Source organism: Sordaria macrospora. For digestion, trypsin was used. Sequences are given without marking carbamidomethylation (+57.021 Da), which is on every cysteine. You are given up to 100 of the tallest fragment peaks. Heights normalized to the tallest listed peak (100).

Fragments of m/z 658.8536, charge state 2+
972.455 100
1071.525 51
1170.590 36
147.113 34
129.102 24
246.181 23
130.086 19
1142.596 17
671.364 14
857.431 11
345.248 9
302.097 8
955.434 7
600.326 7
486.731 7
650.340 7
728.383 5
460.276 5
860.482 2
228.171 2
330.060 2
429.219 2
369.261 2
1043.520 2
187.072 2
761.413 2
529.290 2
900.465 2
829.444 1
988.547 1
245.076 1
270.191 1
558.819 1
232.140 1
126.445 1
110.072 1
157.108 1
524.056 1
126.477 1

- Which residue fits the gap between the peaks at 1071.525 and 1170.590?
  The spacing comes out at 99.065. That corresponds to valine (V), residue mass 99.068.

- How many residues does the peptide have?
  It has 12 residues.

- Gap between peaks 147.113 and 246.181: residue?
  They sit 99.068 apart, and that matches valine (V) (residue mass 99.068).

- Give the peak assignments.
  - 129.102: y1-H2O
- 130.086: y1-NH3
- 147.113: y1
- 187.072: int(GE)
- 228.171: y2-H2O
- 245.076: int(ED)
- 246.181: y2
- 270.191: b2
- 302.097: int(GED)
- 345.248: y3
- 369.261: b3
- 429.219: b8++
- 460.276: y4
- 486.731: b9++
- 529.290: b4
- 600.326: b5
- 650.340: prec-NH3++
- 671.364: b6
- 728.383: b7
- 857.431: b8
- 955.434: b9-NH3
- 972.455: b9
- 1071.525: b10
- 1142.596: y11-H2O
- 1170.590: b11

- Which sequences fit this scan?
  RIVCAAGEDVVK
Confidence in the match: 0.99